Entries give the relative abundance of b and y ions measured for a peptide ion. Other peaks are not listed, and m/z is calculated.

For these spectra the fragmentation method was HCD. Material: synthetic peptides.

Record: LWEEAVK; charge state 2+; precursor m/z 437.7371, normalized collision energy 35
> 147.11   36 (y1)
> 246.18   32 (y2)
> 300.17   17 (b2)
> 317.22   36 (y3)
> 381.20   2 (y6²⁺)
> 446.26   33 (y4)
> 575.30   100 (y5)
> 761.38   82 (y6)

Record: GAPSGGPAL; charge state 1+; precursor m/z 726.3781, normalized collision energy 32
> 226.12   8 (b3)
> 300.19   46 (y3)
> 357.21   15 (y4)
> 414.23   7 (y5)
> 427.19   11 (b6)
> 501.27   7 (y6)
> 595.28   8 (b8)
> 598.32   100 (y7)

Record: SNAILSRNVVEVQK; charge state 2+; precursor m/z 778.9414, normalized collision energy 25
> 147.11   38 (y1)
> 273.12   36 (b3)
> 275.17   70 (y2)
> 374.24   45 (y3)
> 386.20   15 (b4)
> 499.29   9 (b5)
> 503.28   39 (y4)
> 586.34   11 (y10²⁺)
> 592.33   49 (b11²⁺)
> 602.35   18 (y5)
> 641.86   13 (b12²⁺)
> 955.53   15 (b9)
> 1054.60   45 (b10)
> 1171.68   11 (y10)
> 1183.64   91 (b11)
> 1282.71   100 (b12)
> 1410.77   37 (b13)

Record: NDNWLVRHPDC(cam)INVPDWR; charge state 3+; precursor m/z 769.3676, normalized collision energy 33
> 175.12   12 (y1)
> 230.08   16 (b2)
> 344.12   9 (b3)
> 361.20   100 (y2)
> 530.20   6 (b4)
> 573.28   21 (y4)
> 624.30   8 (b10²⁺)
> 636.30   3 (y10²⁺)
> 643.28   1 (b5)
> 672.35   5 (y5)
> 704.31   6 (b11²⁺)
> 704.82   5 (y11²⁺)
> 760.86   2 (b12²⁺)
> 782.88   6 (y12²⁺)
> 786.39   15 (y6)
> 817.88   13 (b13²⁺)
> 832.41   14 (y13²⁺)
> 867.41   5 (b14²⁺)
> 888.95   20 (y14²⁺)
> 898.45   8 (b7)
> 899.47   9 (y7)
> 973.45   5 (b16²⁺)
> 981.99   11 (y15²⁺)
> 1035.51   14 (b8)
> 1039.01   5 (y16²⁺)
> 1059.50   11 (y8)
> 1096.53   2 (y17²⁺)
> 1174.53   3 (y9)
> 1247.59   3 (b10)
> 1271.58   4 (y10)

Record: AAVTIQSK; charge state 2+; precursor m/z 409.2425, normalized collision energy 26
> 143.08   29 (b2)
> 147.11   3 (y1)
> 234.14   9 (y2)
> 242.15   10 (b3)
> 338.21   15 (y6²⁺)
> 343.20   8 (b4)
> 362.20   14 (y3)
> 475.29   31 (y4)
> 576.34   100 (y5)
> 675.40   72 (y6)
> 746.44   11 (y7)

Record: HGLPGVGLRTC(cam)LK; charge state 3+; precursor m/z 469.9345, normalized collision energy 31
> 147.11   33 (y1)
> 195.09   27 (b2)
> 260.20   5 (y2)
> 281.16   2 (b6²⁺)
> 308.17   25 (b3)
> 395.73   1 (y6²⁺)
> 424.24   7 (y7²⁺)
> 444.26   2 (b9²⁺)
> 462.25   26 (b5)
> 473.78   2 (y8²⁺)
> 494.79   1 (b10²⁺)
> 521.28   4 (y4)
> 550.82   100 (y10²⁺)
> 561.31   8 (b6)
> 574.80   23 (b11²⁺)
> 607.36   14 (y11²⁺)
> 618.34   6 (b7)
> 631.35   18 (b12²⁺)
> 635.87   29 (y12²⁺)
> 790.46   1 (y6)
> 847.48   11 (y7)
> 946.55   2 (y8)
> 1003.57   3 (y9)
> 1100.62   4 (y10)

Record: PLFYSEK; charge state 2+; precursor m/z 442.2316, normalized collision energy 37
> 147.11   52 (y1)
> 211.14   50 (b2)
> 276.16   28 (y2)
> 358.21   12 (b3)
> 363.19   100 (y3)
> 521.28   2 (b4)
> 526.25   50 (y4)
> 673.32   48 (y5)
> 786.40   25 (y6)

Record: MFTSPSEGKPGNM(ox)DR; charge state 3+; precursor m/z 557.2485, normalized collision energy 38
> 175.12   23 (y1)
> 279.12   22 (b2)
> 290.15   6 (y2)
> 353.15   13 (y6²⁺)
> 380.16   7 (b3)
> 417.20   2 (y7²⁺)
> 437.18   1 (y3)
> 445.71   3 (y8²⁺)
> 467.20   2 (b4)
> 510.23   5 (y9²⁺)
> 551.22   2 (y4)
> 553.75   14 (y10²⁺)
> 602.27   37 (y11²⁺)
> 608.25   9 (y5)
> 645.79   10 (y12²⁺)
> 696.31   7 (y13²⁺)
> 705.30   100 (y6)
> 769.85   2 (y14²⁺)
> 833.39   3 (y7)
> 890.41   14 (y8)
> 965.44   2 (b9)
> 1019.46   5 (y9)
> 1106.49   6 (y10)
> 1203.54   5 (y11)

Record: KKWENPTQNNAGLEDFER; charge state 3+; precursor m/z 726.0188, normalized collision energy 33
> 129.10   47 (b2²⁺)
> 175.12   39 (y1)
> 226.12   5 (y3²⁺)
> 257.20   10 (b2)
> 304.16   8 (y2)
> 392.21   2 (b6²⁺)
> 433.21   2 (y7²⁺)
> 442.73   5 (b7²⁺)
> 443.28   3 (b3)
> 451.23   47 (y3)
> 506.76   6 (b8²⁺)
> 563.79   5 (b9²⁺)
> 566.26   31 (y4)
> 572.32   6 (b4)
> 620.81   7 (b10²⁺)
> 656.33   6 (b11²⁺)
> 684.84   4 (b12²⁺)
> 686.36   19 (b5)
> 695.30   55 (y5)
> 697.32   3 (y12²⁺)
> 745.85   2 (y13²⁺)
> 808.38   23 (y6)
> 865.41   100 (y7)
> 884.46   7 (b7)
> 936.44   38 (y8)
> 1012.52   5 (b8)
> 1050.49   16 (y9)
> 1164.53   14 (y10)
> 1292.59   4 (y11)

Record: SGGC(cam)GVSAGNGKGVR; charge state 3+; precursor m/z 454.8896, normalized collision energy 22
> 145.06   14 (b2)
> 202.08   7 (b3)
> 331.21   2 (y3)
> 344.20   4 (y7²⁺)
> 362.11   12 (b4)
> 379.72   6 (y8²⁺)
> 419.13   3 (b5)
> 423.23   53 (y9²⁺)
> 472.77   16 (y10²⁺)
> 501.28   100 (y11²⁺)
> 518.20   5 (b6)
> 581.29   27 (y12²⁺)
> 609.80   48 (y13²⁺)
> 638.31   19 (y14²⁺)
> 687.39   3 (y7)
> 845.46   3 (y9)

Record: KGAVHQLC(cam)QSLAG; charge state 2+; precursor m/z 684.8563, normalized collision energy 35
> 147.08   25 (y2)
> 186.12   6 (b2)
> 257.16   9 (b3)
> 260.16   5 (y3)
> 311.18   20 (b6²⁺)
> 356.23   23 (b4)
> 367.72   14 (b7²⁺)
> 447.73   31 (b8²⁺)
> 493.29   26 (b5)
> 511.76   43 (b9²⁺)
> 555.28   100 (b10²⁺)
> 611.82   22 (b11²⁺)
> 621.35   28 (b6)
> 647.34   15 (b12²⁺)
> 734.43   42 (b7)
> 894.46   26 (b8)
> 1022.52   17 (b9)
> 1109.55   12 (b10)
> 1240.61   6 (y12)

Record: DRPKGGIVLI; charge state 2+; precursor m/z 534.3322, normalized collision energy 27
> 132.10   9 (y1)
> 245.19   53 (y2)
> 272.14   15 (b2)
> 344.25   3 (y3)
> 362.71   14 (b7²⁺)
> 412.24   71 (b8²⁺)
> 468.78   100 (b9²⁺)
> 476.82   25 (y9²⁺)
> 497.28   7 (b4)
> 554.30   3 (b5)
> 611.33   4 (b6)
> 724.41   31 (b7)
> 823.48   79 (b8)
> 936.56   17 (b9)